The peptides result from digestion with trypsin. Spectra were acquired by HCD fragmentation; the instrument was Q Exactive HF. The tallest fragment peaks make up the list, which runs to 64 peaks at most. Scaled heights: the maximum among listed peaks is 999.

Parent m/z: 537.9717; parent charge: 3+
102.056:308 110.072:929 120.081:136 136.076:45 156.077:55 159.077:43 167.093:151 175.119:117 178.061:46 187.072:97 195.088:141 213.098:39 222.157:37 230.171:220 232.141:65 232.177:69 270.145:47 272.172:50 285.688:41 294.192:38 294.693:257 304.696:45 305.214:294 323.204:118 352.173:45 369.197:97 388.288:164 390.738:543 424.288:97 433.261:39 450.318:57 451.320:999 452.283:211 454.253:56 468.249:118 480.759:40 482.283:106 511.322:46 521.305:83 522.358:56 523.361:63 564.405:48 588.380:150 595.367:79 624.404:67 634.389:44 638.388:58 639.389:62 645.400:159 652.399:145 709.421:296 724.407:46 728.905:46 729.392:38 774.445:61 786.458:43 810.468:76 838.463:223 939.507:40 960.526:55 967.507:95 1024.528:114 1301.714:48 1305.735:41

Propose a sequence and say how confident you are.
(tmtpro)-FSLGEEGHK(tmtpro), 99%

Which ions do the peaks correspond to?
y1+ 451.320
y2+ 588.380
y2++ 294.693
y3+ 645.400
y3++ 323.204
y4+ 774.445
y6++ 480.759
b1+ 452.283
b3+ 652.399
b4+ 709.421
b5+ 838.463
b6+ 967.507
b7+ 1024.528
b2-H2O+ 521.305
b3-H2O+ 634.389
a1+ 424.288
a2+ 511.322
a3+ 624.404
a5+ 810.468
a6+ 939.507
internal-GE-CO 159.077
internal-GH-CO 167.093
internal-GE 187.072
internal-GH 195.088
imm(E) 102.056
imm(H) 110.072
imm(F) 120.081
whole tag 305.214

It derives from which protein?
Jacalin-related lectin 22 (JAL22, O80950), residues 424 to 432 (shared; other genes: 3).